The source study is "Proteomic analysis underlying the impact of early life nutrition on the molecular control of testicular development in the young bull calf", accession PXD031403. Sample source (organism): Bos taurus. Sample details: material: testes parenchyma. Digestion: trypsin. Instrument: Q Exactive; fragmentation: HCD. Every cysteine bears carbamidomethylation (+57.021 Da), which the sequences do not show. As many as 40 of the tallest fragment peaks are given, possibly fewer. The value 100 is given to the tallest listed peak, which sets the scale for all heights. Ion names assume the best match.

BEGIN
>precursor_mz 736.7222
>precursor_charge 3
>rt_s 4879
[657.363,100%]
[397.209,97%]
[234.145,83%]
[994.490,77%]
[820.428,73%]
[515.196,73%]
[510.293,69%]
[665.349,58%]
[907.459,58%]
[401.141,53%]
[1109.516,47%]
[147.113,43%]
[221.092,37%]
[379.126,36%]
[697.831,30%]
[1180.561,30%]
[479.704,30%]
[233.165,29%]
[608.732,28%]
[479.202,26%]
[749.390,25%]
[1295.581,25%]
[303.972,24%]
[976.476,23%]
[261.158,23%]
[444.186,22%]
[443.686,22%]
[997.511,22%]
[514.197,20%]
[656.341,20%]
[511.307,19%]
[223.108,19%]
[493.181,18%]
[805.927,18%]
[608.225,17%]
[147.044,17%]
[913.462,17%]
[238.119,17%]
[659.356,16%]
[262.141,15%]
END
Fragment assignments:
mz,ion
147.113,y1
262.141,y2
656.341,y11^2
665.349,y18^3
749.390,y13^2
805.927,y14^2
913.462,y16^2
997.511,y18^2
Potential peptides:
1. ITPASQISVPDLLRPNEDDK, 0.90
Mass error: +0.6 ppm; Cleavages seen: 7 of 19; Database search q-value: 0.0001; Taxon: Bos taurus; Measured neutral mass: 2207.145 Da; Residues whose order the peaks leave open: I1-T2, P3-A4, S5-Q6, S8-V9, P10-D18